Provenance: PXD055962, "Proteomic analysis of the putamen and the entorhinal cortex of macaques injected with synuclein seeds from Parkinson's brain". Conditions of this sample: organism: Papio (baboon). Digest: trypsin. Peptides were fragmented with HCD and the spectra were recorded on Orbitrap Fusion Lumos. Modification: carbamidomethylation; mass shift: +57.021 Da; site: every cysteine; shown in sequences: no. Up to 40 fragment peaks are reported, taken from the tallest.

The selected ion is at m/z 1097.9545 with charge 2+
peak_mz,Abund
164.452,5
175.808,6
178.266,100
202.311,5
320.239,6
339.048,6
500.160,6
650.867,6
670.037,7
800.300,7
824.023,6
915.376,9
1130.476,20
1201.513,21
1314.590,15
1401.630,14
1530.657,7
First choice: no reliable match
Precursor neutral mass: 2193.894 Da